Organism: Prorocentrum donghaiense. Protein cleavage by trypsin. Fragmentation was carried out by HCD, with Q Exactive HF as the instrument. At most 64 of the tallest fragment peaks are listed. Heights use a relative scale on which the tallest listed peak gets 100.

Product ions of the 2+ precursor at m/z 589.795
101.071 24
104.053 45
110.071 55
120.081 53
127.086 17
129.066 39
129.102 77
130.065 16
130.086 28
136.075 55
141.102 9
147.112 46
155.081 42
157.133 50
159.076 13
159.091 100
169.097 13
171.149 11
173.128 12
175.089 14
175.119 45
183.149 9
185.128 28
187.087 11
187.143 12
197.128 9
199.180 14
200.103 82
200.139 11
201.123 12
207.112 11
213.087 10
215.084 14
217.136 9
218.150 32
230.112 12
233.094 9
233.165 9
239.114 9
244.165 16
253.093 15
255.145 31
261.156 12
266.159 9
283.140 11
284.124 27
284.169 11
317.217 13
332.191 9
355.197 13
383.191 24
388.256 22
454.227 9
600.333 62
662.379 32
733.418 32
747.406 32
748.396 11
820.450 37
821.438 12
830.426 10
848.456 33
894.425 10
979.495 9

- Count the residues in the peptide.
  A total of 12 residues.

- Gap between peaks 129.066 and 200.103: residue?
  With a residue mass of 71.037, alanine (A) matches the gap of 71.037.

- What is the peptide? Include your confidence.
  - AGAMTFPDAVAK (very high)

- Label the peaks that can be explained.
  200.103 -> b(3)+, 129.102 -> y(1)-H2O+, 600.333 -> y(6)+, 120.081 -> imm(F), 147.112 -> y(1)+, 104.053 -> imm(M), 129.066 -> b(2)+, 848.456 -> y(8)+, 747.406 -> y(7)+, 218.150 -> y(2)+, 130.086 -> y(1)-NH3+, 284.124 -> internal PDA, 383.191 -> internal PDAV, 101.071 -> a(2)+, 388.256 -> y(4)+, 317.217 -> y(3)+, 201.123 -> y(2)-NH3+, 200.139 -> y(2)-H2O+, 979.495 -> y(9)+, 454.227 -> internal PDAVA